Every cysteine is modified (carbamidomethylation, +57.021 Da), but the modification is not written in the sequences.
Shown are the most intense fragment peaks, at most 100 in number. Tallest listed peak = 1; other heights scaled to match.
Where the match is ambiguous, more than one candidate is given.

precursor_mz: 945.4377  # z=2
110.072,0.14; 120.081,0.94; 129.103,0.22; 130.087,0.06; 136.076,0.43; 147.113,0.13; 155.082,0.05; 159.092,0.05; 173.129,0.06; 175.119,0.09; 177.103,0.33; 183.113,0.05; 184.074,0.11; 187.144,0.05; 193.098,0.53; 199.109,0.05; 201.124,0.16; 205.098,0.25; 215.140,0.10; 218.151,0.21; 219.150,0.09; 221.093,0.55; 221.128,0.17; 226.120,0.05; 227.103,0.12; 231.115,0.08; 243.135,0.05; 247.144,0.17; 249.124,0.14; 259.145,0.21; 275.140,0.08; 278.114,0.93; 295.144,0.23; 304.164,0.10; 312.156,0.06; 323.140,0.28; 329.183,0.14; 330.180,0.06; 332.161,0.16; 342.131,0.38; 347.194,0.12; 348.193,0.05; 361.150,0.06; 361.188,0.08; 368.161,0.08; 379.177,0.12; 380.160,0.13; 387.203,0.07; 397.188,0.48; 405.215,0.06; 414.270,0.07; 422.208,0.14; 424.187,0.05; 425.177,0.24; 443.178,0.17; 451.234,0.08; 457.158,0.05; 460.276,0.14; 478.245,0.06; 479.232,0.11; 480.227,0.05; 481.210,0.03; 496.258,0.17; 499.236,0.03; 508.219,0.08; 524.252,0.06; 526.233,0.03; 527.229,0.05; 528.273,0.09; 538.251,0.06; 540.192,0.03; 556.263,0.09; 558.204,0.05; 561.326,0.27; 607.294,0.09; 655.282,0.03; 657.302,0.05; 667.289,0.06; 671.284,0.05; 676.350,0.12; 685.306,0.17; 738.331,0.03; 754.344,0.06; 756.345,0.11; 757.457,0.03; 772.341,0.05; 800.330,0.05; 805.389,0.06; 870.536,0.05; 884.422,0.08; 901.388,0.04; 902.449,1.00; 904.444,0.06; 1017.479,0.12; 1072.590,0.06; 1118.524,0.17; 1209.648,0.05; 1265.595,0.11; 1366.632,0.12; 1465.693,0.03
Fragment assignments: 147.11 (y1 +K); 218.15 (y2 +A); 347.19 (y3 +E); 460.28 (y4 +L); 561.33 (y5 +T); 676.35 (y6 +D); 805.39 (y7 +E); 902.45 (y8 +P); 1017.48 (y9 +D); 1118.52 (y10 +T); 1265.60 (y11 +F); 1366.63 (y12 +T); 1465.69 (y13 +V); 221.09 (b2 +GY); 278.11 (b3 +G); 524.25 (b5 +FV); 129.10 (y1-H2O); 130.09 (y1-NH3); 201.12 (y2-NH3); 329.18 (y3-H2O); 607.29 (b6-H2O); 193.10 (a2); 496.26 (a5); 177.10 (int. GF-CO); 187.14 (int. TL-CO); 199.11 (int. PE-CO); 205.10 (int. GF); 215.14 (int. TL); 219.15 (int. FV-CO); 221.13 (int. TF-CO); 227.10 (int. PE); 231.12 (int. TF-H2O); 243.14 (int. LE); 247.14 (int. FV); 249.12 (int. TF); 304.16 (int. GFV); 330.18 (int. FVT-H2O); 342.13 (int. DPE); 348.19 (int. FVT); 368.16 (int. YGF); 405.22 (int. GFVT); 443.18 (int. TDPE); 457.16 (int. DPED); 556.26 (int. PEDTL); 685.31 (int. PEDTLE); 120.08 (immonium F); 136.08 (immonium Y)
Leading candidate: GYGFVTFTDPEDTLEAK
Certainty: 90%
Formula: C86H124N18O30
Matched intensity: 68%
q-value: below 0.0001
Neutral mass: 1888.861 Da

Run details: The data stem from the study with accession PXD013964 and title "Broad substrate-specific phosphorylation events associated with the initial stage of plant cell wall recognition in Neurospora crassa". The biological material was derived from Neurospora crassa. Conditions of this sample: strain: FGSC 2489; genotype: wild type; medium: Vogel's salts, pre-grown on 2% sucrose; treatment: D-xylose; dose: 2 mM; time: 2 minute. Enzymatic digestion was performed using trypsin. Source instrument: Q Exactive.